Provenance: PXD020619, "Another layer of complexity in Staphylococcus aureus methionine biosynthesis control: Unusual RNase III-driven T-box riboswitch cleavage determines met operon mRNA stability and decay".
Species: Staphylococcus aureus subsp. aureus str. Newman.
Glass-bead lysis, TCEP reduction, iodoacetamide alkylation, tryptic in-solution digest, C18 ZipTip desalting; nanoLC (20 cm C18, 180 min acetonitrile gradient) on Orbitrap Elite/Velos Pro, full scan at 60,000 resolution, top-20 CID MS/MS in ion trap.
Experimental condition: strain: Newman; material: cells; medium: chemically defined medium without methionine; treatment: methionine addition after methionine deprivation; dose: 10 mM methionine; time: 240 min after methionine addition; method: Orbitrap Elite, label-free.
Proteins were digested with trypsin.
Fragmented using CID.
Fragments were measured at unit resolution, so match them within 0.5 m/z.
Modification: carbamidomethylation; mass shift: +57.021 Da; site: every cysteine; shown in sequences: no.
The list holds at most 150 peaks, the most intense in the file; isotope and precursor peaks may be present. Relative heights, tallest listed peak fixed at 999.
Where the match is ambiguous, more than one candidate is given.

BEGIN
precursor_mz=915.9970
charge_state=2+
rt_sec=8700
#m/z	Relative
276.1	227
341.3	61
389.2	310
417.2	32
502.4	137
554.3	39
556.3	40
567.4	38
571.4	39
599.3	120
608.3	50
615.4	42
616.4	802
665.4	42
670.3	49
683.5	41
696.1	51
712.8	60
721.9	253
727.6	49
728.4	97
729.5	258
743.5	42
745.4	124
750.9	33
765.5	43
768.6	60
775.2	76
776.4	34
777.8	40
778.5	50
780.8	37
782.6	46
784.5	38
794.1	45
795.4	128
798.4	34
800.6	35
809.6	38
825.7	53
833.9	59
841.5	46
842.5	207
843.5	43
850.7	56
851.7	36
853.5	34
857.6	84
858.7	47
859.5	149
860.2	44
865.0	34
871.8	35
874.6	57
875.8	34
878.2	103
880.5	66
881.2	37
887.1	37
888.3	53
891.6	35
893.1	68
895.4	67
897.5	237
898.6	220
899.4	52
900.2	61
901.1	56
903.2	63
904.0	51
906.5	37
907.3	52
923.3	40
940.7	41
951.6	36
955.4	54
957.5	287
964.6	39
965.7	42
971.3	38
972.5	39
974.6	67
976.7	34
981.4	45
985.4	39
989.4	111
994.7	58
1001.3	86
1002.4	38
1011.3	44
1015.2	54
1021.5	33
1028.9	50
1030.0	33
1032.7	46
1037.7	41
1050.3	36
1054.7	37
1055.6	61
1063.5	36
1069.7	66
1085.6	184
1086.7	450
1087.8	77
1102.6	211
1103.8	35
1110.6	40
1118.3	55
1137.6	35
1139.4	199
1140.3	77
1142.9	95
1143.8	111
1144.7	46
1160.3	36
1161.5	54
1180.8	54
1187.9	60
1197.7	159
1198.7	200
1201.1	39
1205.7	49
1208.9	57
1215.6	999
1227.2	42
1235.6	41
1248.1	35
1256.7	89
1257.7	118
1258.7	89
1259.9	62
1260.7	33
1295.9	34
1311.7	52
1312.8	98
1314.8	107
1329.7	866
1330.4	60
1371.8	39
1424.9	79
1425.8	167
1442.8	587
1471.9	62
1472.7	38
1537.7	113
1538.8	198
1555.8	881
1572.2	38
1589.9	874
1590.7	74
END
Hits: {"IQFLNEEDLINLIKE": 0.99}
Modifications: none; Monoisotopic mass: 1829.9775 Da; Explained intensity: 59%; Bonds covered: 10 of 14; Neutral mass: 1829.979 Da; Residues the ladder does not order: I10-I13, K14-E15
Fragment ions: 276.1 -> y(2)+, 389.2 -> y(3)+ or b(3)+, 502.4 -> y(4)+ or b(4)+, 599.3 -> b(5)-NH3+ or y(5)-NH3+, 616.4 -> y(5)+ or b(5)+, 721.9 -> y(12)++, 728.4 -> b(6)-NH3+, 729.5 -> y(6)+, 745.4 -> b(6)+, 795.4 -> y(13)++, 842.5 -> y(7)+, 843.5 -> y(7)+ 13C, 859.5 -> y(14)++, 957.5 -> y(8)+, 972.5 -> b(8)-NH3+, 989.4 -> b(8)+, 1085.6 -> b(9)-NH3+, 1086.7 -> y(9)+, 1087.8 -> y(9)+ 13C, 1102.6 -> b(9)+, 1197.7 -> y(10)-H2O+ or b(10)-H2O+, 1198.7 -> y(10)-NH3+ or b(10)-NH3+, 1215.6 -> y(10)+, 1312.8 -> y(11)-NH3+ or b(11)-NH3+, 1329.7 -> y(11)+, 1425.8 -> b(12)-NH3+ or y(12)-NH3+, 1442.8 -> y(12)+, 1537.7 -> b(13)-H2O+, 1538.8 -> b(13)-NH3+, 1555.8 -> b(13)+, 1589.9 -> y(13)+, 1590.7 -> y(13)+ 13C